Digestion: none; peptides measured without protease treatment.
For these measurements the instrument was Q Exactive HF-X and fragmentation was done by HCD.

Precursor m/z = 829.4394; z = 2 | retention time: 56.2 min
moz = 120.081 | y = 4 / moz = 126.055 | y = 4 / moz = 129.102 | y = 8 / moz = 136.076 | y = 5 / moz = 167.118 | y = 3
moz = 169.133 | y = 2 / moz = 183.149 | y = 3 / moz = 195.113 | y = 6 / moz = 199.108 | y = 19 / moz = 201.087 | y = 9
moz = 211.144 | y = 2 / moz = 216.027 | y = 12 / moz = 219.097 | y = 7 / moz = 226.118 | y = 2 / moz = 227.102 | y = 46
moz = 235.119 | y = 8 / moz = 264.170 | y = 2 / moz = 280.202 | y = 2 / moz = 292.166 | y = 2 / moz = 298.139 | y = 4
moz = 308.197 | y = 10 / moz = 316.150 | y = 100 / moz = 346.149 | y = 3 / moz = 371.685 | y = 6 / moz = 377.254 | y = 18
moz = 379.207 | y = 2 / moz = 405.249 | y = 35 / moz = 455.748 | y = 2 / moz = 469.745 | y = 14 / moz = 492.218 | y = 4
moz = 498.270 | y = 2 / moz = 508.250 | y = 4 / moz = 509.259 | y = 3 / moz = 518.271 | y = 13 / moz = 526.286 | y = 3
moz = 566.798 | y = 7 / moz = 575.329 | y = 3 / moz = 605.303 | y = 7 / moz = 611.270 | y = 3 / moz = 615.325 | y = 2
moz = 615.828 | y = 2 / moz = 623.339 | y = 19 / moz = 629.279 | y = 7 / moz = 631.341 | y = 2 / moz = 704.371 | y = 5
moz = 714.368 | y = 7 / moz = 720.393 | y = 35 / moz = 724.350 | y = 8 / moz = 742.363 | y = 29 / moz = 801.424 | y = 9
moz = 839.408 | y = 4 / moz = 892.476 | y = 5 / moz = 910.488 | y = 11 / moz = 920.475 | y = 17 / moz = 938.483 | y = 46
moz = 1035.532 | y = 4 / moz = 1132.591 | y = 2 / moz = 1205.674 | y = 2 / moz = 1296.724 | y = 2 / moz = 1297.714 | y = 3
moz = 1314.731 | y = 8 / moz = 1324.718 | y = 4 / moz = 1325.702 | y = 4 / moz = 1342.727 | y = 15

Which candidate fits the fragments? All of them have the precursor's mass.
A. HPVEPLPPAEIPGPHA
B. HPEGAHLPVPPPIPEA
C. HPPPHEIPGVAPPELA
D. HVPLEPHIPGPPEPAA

It's B: HPEGAHLPVPPPIPEA. b and y ions matched to peaks: 1 for A, 18 for B, 5 for C and 0 for D.

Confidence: firm, 99%
Peak annotations: 219.097 (y2), 316.150 (y3), 526.286 (y5), 623.339 (y6), 720.393 (y7), 235.119 (b2), 492.218 (b5), 629.279 (b6), 742.363 (b7), 839.408 (b8), 938.483 (b9), 469.745 (b9++), 1035.532 (b10), 518.271 (b10++), 1132.591 (b11), 566.798 (b11++), 615.325 (b12++), 1342.727 (b13), 201.087 (y2-H2O), 298.139 (y3-H2O), 346.149 (b3-H2O), 611.270 (b6-H2O), 724.350 (b7-H2O), 920.475 (b9-H2O), 1324.718 (b13-H2O), 714.368 (a7), 910.488 (a9), 1314.731 (a13), 167.118 (internal PP-CO), 183.149 (internal LP-CO), 195.113 (internal PP), 199.108 (internal PE-CO), 211.144 (internal LP), 227.102 (internal PE), 292.166 (internal PPP), 308.197 (internal PPI), 379.207 (internal GAHL), 405.249 (internal PPPI), 605.303 (internal PEGAHL), 631.341 (internal PPPIPE), 615.828 (b12++ M+1)